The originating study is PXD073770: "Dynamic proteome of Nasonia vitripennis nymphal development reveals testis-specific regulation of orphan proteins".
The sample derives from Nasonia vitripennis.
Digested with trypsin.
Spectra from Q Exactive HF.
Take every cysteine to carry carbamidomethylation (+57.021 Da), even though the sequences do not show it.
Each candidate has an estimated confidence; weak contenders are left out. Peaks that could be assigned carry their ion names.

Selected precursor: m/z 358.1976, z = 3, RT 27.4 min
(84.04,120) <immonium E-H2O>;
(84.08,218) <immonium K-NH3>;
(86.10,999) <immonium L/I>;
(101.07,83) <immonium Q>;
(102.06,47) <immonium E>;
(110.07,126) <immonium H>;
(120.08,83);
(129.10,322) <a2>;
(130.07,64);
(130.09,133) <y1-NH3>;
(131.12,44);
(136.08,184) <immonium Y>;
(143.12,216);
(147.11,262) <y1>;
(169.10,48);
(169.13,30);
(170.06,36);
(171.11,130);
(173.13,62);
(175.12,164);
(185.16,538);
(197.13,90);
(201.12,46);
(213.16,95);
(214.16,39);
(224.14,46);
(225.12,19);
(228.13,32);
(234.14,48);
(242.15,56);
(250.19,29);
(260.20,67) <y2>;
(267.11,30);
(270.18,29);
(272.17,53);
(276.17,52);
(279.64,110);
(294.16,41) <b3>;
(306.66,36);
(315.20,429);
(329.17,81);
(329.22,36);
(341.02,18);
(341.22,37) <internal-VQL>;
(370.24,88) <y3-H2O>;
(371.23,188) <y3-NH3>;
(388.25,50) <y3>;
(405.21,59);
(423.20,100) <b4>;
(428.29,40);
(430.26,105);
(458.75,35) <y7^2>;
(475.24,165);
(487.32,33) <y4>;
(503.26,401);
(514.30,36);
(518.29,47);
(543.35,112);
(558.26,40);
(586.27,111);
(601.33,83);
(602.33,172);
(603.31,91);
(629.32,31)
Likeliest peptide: GVHEYVQLK
Certainty: confident, 99%
Other contenders: n/a
Molecular formula: C49H77N13O14
Cleavages seen: 7 of 8
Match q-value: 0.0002
From protein: Twinfilin (100123226, A0A7M7GCZ9)
Residues: 197-205
Observed mass: 1071.571 Da